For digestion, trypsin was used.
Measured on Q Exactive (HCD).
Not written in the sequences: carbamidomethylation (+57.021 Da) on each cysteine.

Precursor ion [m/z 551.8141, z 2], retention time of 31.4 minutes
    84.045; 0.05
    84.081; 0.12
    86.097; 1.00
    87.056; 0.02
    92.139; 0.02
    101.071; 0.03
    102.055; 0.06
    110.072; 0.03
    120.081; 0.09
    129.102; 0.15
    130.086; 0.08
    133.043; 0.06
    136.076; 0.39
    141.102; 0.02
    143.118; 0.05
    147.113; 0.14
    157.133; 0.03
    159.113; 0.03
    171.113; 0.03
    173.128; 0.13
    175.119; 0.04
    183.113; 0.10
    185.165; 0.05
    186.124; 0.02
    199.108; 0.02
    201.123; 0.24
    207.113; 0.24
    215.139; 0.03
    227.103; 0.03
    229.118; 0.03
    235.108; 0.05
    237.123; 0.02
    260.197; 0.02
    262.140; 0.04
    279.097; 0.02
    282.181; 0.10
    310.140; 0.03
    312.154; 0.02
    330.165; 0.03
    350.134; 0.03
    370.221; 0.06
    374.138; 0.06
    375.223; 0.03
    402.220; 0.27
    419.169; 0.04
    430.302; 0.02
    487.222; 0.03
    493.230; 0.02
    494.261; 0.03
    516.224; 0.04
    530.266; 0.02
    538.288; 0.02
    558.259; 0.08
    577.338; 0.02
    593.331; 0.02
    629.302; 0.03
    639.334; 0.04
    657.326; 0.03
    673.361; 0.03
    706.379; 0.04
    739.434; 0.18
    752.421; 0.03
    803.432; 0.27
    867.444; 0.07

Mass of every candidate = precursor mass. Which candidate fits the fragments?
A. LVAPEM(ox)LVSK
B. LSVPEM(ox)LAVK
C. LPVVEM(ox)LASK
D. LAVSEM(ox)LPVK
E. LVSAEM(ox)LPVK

Pick B, LSVPEM(ox)LAVK. The matched b and y ions number 3 for A, 7 for B, 1 for C, 1 for D and 3 for E.

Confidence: almost certain, 99%
Interpreted peaks: 84.045 imm. E-H2O, 84.081 imm. K-NH3, 86.097 imm. L/I, 102.055 imm. E, 129.102 y1-H2O, 130.086 y1-NH3, 143.118 int(AV-CO), 147.113 y1, 171.113 int(AV), 173.128 a2, 183.113 b2-H2O, 199.108 int(PE-CO), 201.123 b2, 227.103 int(PE), 282.181 b3-H2O, 370.221 y7-CH4SO^2+, 374.138 int(PEM(ox)), 402.220 y7^2+, 430.302 y4, 487.222 int(PEM(ox)L), 558.259 int(PEM(ox)LA), 577.338 y5, 657.326 int(PEM(ox)LAV), 706.379 y6, 739.434 y7-CH4SO, 803.432 y7
Likely co-fragmented peptide: M(ox)RDPLCDESYLLK (3+), giving 260.197 y2, 419.169 b3, 516.224 b4, 629.302 b5, 752.421 y6, 867.444 y7